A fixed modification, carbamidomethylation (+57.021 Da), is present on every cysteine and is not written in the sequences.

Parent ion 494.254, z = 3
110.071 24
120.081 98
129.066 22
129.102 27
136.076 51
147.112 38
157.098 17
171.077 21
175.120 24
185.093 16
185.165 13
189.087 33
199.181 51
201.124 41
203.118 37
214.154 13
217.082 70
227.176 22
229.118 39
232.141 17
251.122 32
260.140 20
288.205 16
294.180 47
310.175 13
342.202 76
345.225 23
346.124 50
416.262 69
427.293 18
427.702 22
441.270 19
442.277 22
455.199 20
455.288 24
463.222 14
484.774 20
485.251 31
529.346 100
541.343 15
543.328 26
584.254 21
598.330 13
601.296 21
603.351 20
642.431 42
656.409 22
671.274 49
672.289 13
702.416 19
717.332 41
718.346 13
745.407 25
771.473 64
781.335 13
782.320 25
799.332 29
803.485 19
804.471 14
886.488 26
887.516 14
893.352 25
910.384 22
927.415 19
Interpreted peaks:
147.112 → y1 +K
310.175 → y2 +Y
584.254 → y4 +CN
671.274 → y5 +S
799.332 → y6 +Q
927.415 → y7 +Q
227.176 → b2 +LL
342.202 → b3 +D
455.288 → b4 +L
129.102 → y1-H2O
781.335 → y6-H2O
782.320 → y6-NH3
910.384 → y7-NH3
455.199 → y7-H2O++
199.181 → a2
427.293 → a4
441.270 → int. LDLV
136.076 → immonium Y
Assignment: LLDLVQQSCNYK
ID confidence: 0.99
Formula: C64H105N17O21S
Theoretical neutral mass: 1479.7392 Da
Source protein: NHP2-like protein 1 (Snu13, Q9D0T1)
Species: Mus musculus
Order not shown by the fragments: C9-N10

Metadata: The sample under study is from Mus musculus. The sample: material: primary myoblasts; genotype: floxed control (Tnf flox); time: 2 days differentiation; extract: nuclear protein fraction. The proteins underwent trypsin digestion. Spectra were acquired by HCD fragmentation; the instrument was Orbitrap Exploris 480.